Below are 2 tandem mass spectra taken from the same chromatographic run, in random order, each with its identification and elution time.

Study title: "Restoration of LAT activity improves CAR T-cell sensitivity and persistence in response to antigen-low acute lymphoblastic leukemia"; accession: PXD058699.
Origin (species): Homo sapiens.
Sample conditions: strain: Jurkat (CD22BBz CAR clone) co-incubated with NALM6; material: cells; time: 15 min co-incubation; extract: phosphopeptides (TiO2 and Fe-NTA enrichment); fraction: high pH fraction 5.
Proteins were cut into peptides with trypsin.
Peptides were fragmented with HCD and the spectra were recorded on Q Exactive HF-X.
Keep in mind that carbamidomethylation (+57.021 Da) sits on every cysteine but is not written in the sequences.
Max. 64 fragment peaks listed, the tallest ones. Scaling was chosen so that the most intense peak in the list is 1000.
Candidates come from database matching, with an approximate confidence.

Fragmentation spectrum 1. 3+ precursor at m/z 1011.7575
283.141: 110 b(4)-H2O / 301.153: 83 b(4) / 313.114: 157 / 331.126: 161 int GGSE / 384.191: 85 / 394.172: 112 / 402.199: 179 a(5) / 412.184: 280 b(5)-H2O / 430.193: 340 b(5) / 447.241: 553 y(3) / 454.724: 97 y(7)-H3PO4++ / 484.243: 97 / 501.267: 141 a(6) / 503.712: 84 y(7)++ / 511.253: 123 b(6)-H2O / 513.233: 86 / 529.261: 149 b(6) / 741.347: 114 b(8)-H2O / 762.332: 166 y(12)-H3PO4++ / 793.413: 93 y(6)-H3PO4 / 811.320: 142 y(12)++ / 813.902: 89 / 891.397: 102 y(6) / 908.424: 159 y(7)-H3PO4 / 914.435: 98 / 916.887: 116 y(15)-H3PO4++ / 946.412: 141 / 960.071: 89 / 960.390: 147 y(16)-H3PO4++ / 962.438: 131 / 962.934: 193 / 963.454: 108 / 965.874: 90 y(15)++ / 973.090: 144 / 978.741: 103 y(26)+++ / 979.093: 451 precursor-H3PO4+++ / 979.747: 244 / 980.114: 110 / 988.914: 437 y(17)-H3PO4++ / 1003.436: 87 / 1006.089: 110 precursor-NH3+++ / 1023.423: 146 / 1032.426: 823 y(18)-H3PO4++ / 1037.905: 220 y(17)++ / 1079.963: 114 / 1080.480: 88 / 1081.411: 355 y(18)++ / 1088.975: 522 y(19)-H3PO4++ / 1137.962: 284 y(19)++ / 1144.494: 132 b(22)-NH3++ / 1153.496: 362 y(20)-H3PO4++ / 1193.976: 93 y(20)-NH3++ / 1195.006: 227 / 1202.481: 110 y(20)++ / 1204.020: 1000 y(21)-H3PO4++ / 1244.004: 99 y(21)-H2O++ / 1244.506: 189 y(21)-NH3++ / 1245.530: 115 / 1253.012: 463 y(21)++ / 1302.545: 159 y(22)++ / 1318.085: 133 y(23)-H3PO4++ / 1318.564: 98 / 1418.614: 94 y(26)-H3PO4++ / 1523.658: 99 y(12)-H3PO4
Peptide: VGGSEVTELSGSGHDSSYYDDR[Label:13C(6)]S[Phospho]DHER[Label:13C(6)]
Chance of being right: 98%
RT: 45.8 min

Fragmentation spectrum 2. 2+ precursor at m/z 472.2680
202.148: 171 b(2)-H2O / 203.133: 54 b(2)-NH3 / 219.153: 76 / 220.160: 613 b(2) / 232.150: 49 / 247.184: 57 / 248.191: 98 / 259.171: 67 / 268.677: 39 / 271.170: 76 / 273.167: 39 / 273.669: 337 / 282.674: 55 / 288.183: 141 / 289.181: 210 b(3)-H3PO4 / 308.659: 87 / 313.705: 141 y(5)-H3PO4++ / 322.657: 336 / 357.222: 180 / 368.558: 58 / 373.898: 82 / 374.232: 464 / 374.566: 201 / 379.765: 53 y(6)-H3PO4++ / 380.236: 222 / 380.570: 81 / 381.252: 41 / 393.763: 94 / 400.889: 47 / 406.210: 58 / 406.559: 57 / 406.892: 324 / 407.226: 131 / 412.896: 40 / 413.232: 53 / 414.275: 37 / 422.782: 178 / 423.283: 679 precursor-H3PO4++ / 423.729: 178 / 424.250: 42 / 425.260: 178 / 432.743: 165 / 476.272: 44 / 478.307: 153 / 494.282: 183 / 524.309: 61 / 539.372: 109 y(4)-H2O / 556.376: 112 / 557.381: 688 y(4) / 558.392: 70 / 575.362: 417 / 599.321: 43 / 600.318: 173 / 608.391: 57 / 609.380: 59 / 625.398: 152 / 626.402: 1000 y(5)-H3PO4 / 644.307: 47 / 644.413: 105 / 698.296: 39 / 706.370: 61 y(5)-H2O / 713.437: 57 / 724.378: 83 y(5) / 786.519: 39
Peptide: SK[Label:2H(4)]S[Phospho]PFR[Label:13C(6)]K[Label:2H(4)]
Chance of being right: 98%
RT: 0.6 min